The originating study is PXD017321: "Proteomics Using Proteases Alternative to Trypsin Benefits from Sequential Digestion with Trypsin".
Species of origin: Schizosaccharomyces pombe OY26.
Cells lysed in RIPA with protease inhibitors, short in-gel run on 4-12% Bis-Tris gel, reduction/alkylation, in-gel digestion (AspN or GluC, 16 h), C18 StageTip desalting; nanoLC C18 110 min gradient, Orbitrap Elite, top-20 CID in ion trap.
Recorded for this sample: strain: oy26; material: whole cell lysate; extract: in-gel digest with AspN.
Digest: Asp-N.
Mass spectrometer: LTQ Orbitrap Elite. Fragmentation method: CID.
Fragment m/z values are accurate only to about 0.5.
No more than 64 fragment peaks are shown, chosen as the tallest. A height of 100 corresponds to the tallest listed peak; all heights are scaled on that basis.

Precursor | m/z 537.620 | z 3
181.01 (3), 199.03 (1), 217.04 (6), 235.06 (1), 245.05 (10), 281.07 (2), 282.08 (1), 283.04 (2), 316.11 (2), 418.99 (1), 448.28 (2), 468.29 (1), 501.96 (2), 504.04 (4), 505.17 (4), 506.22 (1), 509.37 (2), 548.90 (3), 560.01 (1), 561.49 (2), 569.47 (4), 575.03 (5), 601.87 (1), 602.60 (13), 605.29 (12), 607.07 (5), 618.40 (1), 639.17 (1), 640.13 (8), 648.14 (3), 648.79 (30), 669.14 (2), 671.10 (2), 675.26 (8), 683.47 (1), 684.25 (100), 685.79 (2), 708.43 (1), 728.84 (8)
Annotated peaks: 448.28 is y4; 561.49 is y5; 504.04 is y9^2; 569.47 is y10^2; 648.79 is y12^2; 684.25 is y13^2; 245.05 is b2; 605.29 is b6; 217.04 is a2
Candidate: DEASAMAVKFLSKTL
P(correct): 99%
Mods: none
Monoisotopic mass: 1609.8385 Da
Backbone bonds with an ion: 6 of 14
Source protein: Probable proteasome subunit alpha type-3 (SPAC13C5.01c, Q09682)
Position in protein: 186-200
Species: Schizosaccharomyces pombe
Precursor neutral mass: 1609.838 Da